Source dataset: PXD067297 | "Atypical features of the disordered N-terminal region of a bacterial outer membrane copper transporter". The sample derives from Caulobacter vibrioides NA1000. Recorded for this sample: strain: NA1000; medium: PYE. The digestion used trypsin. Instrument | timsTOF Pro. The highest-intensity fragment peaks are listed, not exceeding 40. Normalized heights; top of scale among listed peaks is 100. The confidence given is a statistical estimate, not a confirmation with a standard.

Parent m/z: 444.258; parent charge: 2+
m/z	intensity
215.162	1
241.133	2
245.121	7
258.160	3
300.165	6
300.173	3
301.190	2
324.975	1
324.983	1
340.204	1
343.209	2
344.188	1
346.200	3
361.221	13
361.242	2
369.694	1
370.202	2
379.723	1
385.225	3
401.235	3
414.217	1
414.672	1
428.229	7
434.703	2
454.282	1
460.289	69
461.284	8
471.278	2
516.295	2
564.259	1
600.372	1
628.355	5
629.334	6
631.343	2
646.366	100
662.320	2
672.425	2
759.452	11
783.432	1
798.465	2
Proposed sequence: GAIWVVSR
Estimated probability: 99%
PTMs: none | Bonds covered: 4 of 7 | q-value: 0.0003 | Taxon: Caulobacter vibrioides | Observed mass: 886.501 Da | Order taken from the database: G1-A2, V6-R8
Matched peaks:
215.162	1	unassigned
241.133	2	unassigned
245.121	7	y2-NH3+
258.160	3	unassigned
300.165	6	unassigned
300.173	3	int IW
301.190	2	unassigned
324.975	1	unassigned
324.983	1	unassigned
340.204	1	unassigned
343.209	2	y3-H2O+
344.188	1	unassigned
346.200	3	unassigned
361.221	13	y3+
361.242	2	unassigned
369.694	1	unassigned
370.202	2	unassigned
379.723	1	unassigned
385.225	3	int WVV
401.235	3	unassigned
414.217	1	unassigned
414.672	1	unassigned
428.229	7	b4+
434.703	2	unassigned
454.282	1	unassigned
460.289	69	y4+
461.284	8	unassigned
471.278	2	unassigned
516.295	2	unassigned
564.259	1	unassigned
600.372	1	unassigned
628.355	5	y5-H2O+
629.334	6	y5-NH3+
631.343	2	unassigned
646.366	100	y5+
662.320	2	unassigned
672.425	2	unassigned
759.452	11	y6+
783.432	1	unassigned
798.465	2	unassigned